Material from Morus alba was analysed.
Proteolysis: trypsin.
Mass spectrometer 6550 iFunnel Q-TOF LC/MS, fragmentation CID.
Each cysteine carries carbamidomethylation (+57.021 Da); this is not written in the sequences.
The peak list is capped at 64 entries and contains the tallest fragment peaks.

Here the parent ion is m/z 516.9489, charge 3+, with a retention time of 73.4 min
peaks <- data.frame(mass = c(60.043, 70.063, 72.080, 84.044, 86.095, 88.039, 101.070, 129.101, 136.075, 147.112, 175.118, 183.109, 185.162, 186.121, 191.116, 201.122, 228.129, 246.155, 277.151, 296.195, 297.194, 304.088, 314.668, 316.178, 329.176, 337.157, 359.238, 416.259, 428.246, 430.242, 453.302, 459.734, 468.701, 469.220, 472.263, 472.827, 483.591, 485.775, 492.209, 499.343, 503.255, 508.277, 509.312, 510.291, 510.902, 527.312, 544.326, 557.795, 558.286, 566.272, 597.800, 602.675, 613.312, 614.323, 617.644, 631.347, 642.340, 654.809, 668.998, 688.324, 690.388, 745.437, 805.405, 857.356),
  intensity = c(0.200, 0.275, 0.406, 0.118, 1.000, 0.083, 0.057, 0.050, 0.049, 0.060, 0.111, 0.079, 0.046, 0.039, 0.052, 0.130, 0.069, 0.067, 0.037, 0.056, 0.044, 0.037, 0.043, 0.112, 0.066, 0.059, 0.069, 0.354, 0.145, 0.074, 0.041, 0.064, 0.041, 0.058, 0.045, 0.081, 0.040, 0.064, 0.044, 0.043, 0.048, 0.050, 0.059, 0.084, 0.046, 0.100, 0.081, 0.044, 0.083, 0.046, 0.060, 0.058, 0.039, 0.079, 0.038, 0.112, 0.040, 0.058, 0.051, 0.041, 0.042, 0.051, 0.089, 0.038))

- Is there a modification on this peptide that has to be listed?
  Negative.

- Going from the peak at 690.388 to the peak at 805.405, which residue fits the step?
  The gap comes to 115.017. The residue that fits is aspartate (D), residue mass 115.027.

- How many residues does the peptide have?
  The peptide has 14 residues.

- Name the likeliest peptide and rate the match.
  VTLNVYDLSQGLAR
Certainty: 0.99
Alternatives: none in contention

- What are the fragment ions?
  60.043 = immonium S | 72.080 = immonium V | 84.044 = immonium Q-17 | 86.095 = immonium L/I | 88.039 = immonium D | 101.070 = immonium Q | 136.075 = immonium Y | 175.118 = y1 | 183.109 = b2-18 | 201.122 = b2 | 246.155 = y2 | 296.195 = b3-18 | 316.178 = y6(2+) | 359.238 = y3 | 416.259 = y4 | 428.246 = b4 | 492.209 = NVYD internal | 503.255 = y9-17(2+) | 509.312 = b5-18 | 510.291 = b5-17 | 527.312 = b5 | 544.326 = y5 | 614.323 = y6-17 | 631.347 = y6 | 690.388 = b6 | 805.405 = b7

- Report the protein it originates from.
  PPPDE domain-containing protein (L484_015213, W9S355, Morus notabilis), residues 8 to 21.

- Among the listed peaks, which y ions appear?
  y1, y2, y3, y4, y5 and y6.

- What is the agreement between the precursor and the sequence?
  With a calculated m/z of 516.9509, the error comes to -3.8 ppm.